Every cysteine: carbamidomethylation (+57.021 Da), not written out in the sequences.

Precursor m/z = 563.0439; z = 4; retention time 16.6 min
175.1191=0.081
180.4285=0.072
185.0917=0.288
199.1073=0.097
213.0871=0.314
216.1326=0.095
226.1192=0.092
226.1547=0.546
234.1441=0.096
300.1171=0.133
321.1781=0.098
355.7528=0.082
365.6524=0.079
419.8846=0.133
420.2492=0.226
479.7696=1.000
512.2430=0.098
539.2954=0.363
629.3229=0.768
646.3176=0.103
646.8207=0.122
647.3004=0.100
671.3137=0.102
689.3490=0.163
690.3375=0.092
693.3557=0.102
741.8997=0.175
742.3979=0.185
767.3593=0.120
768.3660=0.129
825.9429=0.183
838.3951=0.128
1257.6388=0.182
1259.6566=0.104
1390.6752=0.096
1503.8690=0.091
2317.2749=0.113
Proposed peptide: PDGNKSPAPKPSDLRPGDVSSK
Reliability: 90%
Modified residues: none
Elemental formula: C95H157N29O34
Calculated mass: 2248.1448 Da
Share of listed intensity explained: 72%
Bonds covered: 10 of 21
Peak annotations: 185.0917: a2, 213.0871: b2, 216.1326: y2-H2O, 226.1547: internal PK, 234.1441: y2, 300.1171: internal PSD, 321.1781: y3, 419.8846: y12+++, 420.2492: y4, 479.7696: y9++, 512.2430: b5, 629.3229: y12++, 646.3176: b13++, 646.8207: b13++ iso1, 689.3490: y7, 741.8997: y14++, 742.3979: y14++ iso1, 767.3593: b8, 825.9429: y16++, 1257.6388: y12

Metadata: This sample is of Homo sapiens origin. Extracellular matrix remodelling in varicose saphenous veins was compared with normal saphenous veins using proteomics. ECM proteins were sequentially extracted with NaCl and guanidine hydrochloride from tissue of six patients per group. Sequential extraction of vein tissue: 0.5 M NaCl, 0.08% SDS, 4 M guanidine hydrochloride; in-solution tryptic digest; nanoLC-MS/MS on Q Exactive Plus, data-dependent acquisition. Sample details: material: saphenous vein tissue; clinical group: normal saphenous vein; extract: 0.5 M NaCl extract. Which fragmentation method? HCD.